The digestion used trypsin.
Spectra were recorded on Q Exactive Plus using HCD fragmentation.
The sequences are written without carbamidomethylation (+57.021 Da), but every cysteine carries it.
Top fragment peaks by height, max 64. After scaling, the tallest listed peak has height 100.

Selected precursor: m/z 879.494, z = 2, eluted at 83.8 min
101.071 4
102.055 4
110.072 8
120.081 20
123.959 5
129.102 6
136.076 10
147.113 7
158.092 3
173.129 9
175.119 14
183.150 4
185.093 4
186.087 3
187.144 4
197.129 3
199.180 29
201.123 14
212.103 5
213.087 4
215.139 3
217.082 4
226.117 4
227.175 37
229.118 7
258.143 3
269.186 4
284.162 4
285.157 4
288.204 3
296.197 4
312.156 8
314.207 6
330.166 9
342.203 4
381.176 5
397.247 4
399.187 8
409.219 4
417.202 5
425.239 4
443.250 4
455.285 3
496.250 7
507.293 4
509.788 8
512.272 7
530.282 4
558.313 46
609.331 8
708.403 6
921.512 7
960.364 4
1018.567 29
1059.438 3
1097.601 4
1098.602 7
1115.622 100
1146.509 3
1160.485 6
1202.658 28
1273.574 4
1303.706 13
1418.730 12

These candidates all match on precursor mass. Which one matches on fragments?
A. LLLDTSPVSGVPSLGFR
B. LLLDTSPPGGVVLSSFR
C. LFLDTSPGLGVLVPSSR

LLLDTSPPGGVVLSSFR, option B. Totals of matched b and y ions: 10 for A, 15 for B and 1 for C.

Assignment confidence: secure
Peak labels: immonium F (120.081), y1-NH3 (158.092), int LS-CO (173.129), y1 (175.119), int SP (185.093), a2 (199.180), int LS (201.123), int PGG (212.103), int DT (217.082), b2 (227.175), int LD (229.118), int LDT-H2O (312.156), int LDT (330.166), int LLD (342.203), y3 (409.219), int LLDT (443.250), b4 (455.285), y4 (496.250), int PPGGVV (507.293), y10++ (509.788), y11++ (558.313), y5 (609.331), y6 (708.403), y9 (921.512), y10 (1018.567), y11-H2O (1097.601), y11-NH3 (1098.602), y11 (1115.622), y12 (1202.658), y13 (1303.706), y14 (1418.730)